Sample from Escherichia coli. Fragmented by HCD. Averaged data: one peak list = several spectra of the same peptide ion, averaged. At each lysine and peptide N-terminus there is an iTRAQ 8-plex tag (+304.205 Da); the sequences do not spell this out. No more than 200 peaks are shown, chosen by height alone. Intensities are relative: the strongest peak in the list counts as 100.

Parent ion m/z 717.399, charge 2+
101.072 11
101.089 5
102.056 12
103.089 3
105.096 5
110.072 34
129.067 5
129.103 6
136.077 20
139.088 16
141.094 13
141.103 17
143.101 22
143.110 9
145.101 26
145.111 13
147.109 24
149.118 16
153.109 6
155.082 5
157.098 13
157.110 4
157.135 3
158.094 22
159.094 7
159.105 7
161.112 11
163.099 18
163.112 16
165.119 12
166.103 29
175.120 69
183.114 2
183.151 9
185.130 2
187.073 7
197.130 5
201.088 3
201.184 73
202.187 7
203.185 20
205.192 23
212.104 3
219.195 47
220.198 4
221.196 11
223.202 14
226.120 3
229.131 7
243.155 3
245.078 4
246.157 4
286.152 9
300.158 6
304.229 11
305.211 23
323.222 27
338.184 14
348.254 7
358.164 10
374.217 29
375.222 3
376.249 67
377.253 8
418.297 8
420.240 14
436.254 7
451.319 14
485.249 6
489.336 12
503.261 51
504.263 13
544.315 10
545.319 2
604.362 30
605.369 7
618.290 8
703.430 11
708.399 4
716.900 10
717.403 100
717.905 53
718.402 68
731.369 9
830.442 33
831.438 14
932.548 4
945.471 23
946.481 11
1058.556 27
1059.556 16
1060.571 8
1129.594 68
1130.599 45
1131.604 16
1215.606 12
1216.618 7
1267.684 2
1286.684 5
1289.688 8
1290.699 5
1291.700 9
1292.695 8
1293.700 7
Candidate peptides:
* AIDVIDEAGAR | 0.99
Chemical formula: C54[13C]7H104N17[15N]O21
Theoretical neutral mass: 1432.7829 Da
Intensity explained: 46%
Cleavages seen: 9 of 10
Protein's organism: Escherichia coli
Order not shown by the fragments: A8-G9
Ion assignments: 102.056 imm. E, 157.110 y1-H2O, 158.094 y1-NH3, 159.094 y1-NH3 iso1, 175.120 y1, 229.131 y2-NH3, 246.157 y2, 286.152 y3-NH3, 305.211 cleaved tag, 348.254 a1, 358.164 int(IDE), 374.217 y4, 375.222 y4 iso1, 376.249 b1, 377.253 b1 iso1, 485.249 y5-H2O, 489.336 b2, 503.261 y5, 504.263 y5 iso1, 604.362 b3, 605.369 b3 iso1, 618.290 y6, 703.430 b4, 708.399 precursor-H2O 2+, 717.403 precursor 2+, 717.905 precursor 2+ iso1, 718.402 precursor 2+ iso2, 731.369 y7, 830.442 y8, 831.438 y8 iso1, 945.471 y9, 946.481 y9 iso1, 1058.556 y10, 1059.556 y10 iso1, 1060.571 y10 iso2